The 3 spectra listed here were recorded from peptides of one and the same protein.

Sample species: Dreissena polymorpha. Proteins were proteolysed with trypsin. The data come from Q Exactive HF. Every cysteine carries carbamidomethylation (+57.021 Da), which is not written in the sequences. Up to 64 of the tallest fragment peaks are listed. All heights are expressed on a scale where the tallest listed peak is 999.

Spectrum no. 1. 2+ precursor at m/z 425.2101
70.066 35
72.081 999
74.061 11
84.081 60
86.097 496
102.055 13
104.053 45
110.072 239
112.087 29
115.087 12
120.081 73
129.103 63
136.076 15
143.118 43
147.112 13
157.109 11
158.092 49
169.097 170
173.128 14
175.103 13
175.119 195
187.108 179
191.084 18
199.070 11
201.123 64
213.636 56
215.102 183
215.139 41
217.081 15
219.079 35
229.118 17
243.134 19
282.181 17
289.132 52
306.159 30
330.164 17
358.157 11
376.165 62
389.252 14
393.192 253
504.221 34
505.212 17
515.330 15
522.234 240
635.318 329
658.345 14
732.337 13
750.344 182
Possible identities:
#1 VDLESMR - secure
What each peak is: V immonium 72.081 | L/I immonium 86.097 | E immonium 102.055 | M immonium 104.053 | R-NH3 immonium 112.087 | y_1-H2O 157.109 | y_1-NH3 158.092 | y_1 175.119 | a_2 187.108 | internal SM-CO 191.084 | internal ES-H2O 199.070 | internal DL-CO 201.123 | b_2 215.102 | internal LE-CO 215.139 | internal ES 217.081 | internal SM 219.079 | internal DL 229.118 | internal LE 243.134 | y_2-NH3 289.132 | y_2 306.159 | internal LES 330.164 | y_3-NH3 376.165 | y_3 393.192 | y_4-H2O 504.221 | y_4-NH3 505.212 | y_4 522.234 | y_5 635.318 | y_6-H2O 732.337 | y_6 750.344

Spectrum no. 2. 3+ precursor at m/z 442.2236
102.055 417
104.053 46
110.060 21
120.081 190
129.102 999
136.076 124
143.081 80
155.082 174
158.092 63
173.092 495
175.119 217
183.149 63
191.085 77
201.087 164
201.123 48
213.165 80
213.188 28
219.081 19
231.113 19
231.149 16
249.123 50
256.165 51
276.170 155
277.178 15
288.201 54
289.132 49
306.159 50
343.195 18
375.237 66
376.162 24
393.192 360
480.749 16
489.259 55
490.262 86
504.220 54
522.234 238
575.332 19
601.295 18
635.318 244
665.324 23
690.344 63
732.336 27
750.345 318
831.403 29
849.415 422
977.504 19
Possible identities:
#1 AEFKVDLESMR - secure
What each peak is: E immonium 102.055 | M immonium 104.053 | F immonium 120.081 | y_1-NH3 158.092 | a_2 173.092 | y_1 175.119 | internal SM-CO 191.085 | b_2 201.087 | internal SM 219.081 | internal FK 276.170 | y_2-NH3 289.132 | y_2 306.159 | internal KVD 343.195 | internal FKV 375.237 | y_3-NH3 376.162 | y_3 393.192 | y_8-NH3++ 480.749 | y_8++ 489.259 | y_4-H2O 504.220 | y_4 522.234 | y_5 635.318 | b_6 690.344 | y_6-H2O 732.336 | y_6 750.345 | y_7-H2O 831.403 | y_7 849.415 | y_8 977.504

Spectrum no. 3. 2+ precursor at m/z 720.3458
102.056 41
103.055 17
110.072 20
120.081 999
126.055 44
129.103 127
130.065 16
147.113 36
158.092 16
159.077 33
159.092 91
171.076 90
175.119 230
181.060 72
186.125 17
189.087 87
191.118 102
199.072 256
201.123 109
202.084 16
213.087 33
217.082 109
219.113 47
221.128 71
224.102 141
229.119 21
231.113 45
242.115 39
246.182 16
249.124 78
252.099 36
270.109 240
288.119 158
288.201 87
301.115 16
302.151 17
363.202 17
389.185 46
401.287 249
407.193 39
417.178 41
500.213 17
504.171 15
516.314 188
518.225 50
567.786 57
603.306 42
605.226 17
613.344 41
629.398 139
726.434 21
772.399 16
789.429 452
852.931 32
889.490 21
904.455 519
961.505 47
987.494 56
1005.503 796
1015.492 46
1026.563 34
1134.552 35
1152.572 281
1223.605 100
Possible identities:
#1 ESAFTDCLDLLR - secure
What each peak is: a_1 102.056 | F immonium 120.081 | y_1-NH3 158.092 | internal SA 159.077 | y_1 175.119 | a_2 189.087 | internal AF-CO 191.118 | b_2-H2O 199.072 | internal LD-CO 201.123 | b_2 217.082 | internal AF 219.113 | internal FT-CO 221.128 | internal LD 229.119 | internal FT-H2O 231.113 | internal FT 249.124 | b_3-H2O 270.109 | b_3 288.119 | y_2 288.201 | y_3 401.287 | internal SAFT 407.193 | b_4-H2O 417.178 | y_4 516.314 | b_5-H2O 518.225 | y_9-H2O++ 567.786 | y_10-H2O++ 603.306 | y_5 629.398 | y_6-NH3 772.399 | y_6 789.429 | y_7 904.455 | y_8-H2O 987.494 | y_8 1005.503 | y_9-H2O 1134.552 | y_9 1152.572 | y_10 1223.605

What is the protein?
Fibrinogen C-terminal domain-containing protein (DPMN_008971, A0A9D4RXT6).

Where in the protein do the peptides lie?
AEFKVDLESMR (14-24), VDLESMR (18-24), ESAFTDCLDLLR (143-154).

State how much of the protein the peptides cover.
The coverage comes to 23 of 354 residues, or 6%.